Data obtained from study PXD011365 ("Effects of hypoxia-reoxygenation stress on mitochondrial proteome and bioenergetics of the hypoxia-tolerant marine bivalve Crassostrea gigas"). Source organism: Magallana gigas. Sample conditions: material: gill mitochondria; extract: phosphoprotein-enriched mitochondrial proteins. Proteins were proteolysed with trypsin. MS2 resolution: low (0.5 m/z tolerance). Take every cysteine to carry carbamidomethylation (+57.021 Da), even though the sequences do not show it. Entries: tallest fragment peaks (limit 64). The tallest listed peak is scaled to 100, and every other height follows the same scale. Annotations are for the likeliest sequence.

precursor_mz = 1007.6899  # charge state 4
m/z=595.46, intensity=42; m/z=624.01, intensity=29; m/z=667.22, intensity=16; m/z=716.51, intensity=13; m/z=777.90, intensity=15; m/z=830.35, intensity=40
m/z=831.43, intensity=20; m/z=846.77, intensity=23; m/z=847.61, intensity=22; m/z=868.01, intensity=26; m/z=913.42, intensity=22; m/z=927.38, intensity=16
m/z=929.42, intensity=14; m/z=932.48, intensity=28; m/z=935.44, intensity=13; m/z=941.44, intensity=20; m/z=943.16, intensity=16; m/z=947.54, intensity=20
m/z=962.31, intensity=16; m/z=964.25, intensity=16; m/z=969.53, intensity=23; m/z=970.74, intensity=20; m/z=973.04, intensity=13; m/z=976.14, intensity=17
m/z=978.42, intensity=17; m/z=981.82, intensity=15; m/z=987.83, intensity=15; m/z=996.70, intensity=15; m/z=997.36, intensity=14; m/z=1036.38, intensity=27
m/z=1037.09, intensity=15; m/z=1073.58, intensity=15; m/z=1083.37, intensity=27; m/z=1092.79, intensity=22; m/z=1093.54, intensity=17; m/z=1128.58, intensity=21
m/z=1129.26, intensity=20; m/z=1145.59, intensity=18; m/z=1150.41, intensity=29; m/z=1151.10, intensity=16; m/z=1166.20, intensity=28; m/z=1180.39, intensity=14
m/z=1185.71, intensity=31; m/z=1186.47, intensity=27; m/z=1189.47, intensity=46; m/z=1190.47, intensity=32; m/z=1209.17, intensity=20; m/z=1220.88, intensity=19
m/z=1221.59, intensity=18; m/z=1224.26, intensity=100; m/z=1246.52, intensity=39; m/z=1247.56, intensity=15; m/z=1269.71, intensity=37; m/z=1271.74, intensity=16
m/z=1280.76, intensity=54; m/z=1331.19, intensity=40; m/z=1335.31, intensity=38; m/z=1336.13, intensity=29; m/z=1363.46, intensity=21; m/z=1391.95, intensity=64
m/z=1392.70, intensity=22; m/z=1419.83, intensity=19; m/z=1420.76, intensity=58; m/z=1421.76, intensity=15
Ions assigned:
- 667.22: y5
- 830.35: y6
- 929.42: y7
- 1189.47: y9
- 595.46: y9²⁺
- 1246.52: y10
- 1150.41: y19²⁺
- 913.42: b7
- 1185.71: b19²⁺
- 1269.71: b21²⁺
- 1335.31: b22²⁺
- 1391.95: b23²⁺
- 831.43: y6+i
- 1190.47: y9+i
- 1247.56: y10+i
Potential peptides: {"EYMETQMGPDYYYGRPYPQPAMIGPYVYDM[Oxidation]ETR": "90%"}
PTMs: oxidation on M30 | Chemical formula: C181H255N41O56S4 | Mass error: +1.4 ppm | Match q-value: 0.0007 | Stretches of unproven order: E1-M7, G8-G14, R15-Q19, P20-A21, P25-Y26, D29-R33